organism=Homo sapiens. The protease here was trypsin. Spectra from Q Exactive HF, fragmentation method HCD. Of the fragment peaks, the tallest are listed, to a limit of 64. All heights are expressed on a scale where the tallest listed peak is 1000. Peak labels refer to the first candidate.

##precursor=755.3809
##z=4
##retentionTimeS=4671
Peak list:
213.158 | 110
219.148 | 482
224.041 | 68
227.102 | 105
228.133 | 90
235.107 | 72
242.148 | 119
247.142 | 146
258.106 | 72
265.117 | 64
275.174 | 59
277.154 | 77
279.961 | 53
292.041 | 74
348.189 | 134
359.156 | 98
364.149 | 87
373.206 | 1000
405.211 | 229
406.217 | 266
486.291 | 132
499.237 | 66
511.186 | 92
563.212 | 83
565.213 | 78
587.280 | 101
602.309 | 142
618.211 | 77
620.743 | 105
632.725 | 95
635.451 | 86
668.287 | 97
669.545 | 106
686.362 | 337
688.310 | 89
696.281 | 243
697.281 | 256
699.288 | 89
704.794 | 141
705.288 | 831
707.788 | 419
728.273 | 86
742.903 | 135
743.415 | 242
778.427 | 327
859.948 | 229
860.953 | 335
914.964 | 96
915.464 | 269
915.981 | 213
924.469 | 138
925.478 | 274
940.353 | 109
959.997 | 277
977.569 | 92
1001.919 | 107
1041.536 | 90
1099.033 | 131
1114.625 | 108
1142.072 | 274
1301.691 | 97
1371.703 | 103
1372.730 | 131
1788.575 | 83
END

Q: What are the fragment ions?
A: a2 (219.148), int. PE (227.102), int. YA (235.107), b2 (247.142), int. AAD (258.106), b3 (348.189), int. YAE (364.149), y3 (373.206), y4 (486.291), y12(2+) (686.362), y13(2+) (742.903), y14(2+) (778.427), y15(2+) (859.948), y16-H2O(2+) (915.464), y16-NH3(2+) (915.981), y16(2+) (924.469), y17(2+) (959.997), y8 (977.569), y18(2+) (1041.536), y9 (1114.625), y21(2+) (1142.072), y12 (1371.703)

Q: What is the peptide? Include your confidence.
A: VFTSSTISGGYAEYALAADHTVYKLPEK - secure

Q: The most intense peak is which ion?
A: The peak at m/z 373.206 comes from y3, that is, the last 3 residues (PEK), charge 1+.